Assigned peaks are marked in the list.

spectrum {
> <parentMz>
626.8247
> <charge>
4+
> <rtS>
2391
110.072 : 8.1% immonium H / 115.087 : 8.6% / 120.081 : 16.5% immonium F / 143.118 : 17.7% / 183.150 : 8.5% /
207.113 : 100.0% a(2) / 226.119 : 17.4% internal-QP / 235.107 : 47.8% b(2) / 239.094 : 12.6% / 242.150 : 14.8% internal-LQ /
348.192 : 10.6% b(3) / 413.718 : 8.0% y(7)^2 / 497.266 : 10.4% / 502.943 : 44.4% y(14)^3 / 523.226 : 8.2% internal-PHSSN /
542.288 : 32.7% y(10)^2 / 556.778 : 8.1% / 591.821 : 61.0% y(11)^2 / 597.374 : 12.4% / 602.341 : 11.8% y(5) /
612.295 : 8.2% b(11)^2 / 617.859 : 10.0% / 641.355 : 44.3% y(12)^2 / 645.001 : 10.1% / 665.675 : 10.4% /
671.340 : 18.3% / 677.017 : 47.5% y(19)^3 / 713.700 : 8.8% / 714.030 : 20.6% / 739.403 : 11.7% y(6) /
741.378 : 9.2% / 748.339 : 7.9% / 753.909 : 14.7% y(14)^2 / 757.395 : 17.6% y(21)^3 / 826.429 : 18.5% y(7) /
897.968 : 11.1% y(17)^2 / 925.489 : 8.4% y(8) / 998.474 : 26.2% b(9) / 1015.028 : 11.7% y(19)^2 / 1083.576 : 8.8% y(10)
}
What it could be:
1. SFLQPHSSNPQVVSAVSHQGKRN (confidence 99%)
Molecular formula: C107H170N36O34
Matched intensity: 78%
Cleavages seen: 12 of 22
Precursor neutral mass: 2503.270 Da

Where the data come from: Derived from Homo sapiens. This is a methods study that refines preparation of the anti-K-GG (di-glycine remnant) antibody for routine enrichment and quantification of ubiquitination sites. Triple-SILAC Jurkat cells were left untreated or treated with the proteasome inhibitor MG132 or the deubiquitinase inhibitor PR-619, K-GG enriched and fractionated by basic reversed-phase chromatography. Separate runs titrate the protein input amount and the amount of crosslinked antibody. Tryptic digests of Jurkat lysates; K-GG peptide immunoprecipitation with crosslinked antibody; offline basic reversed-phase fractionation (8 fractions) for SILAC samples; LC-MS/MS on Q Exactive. The spectra were recorded with HCD fragmentation.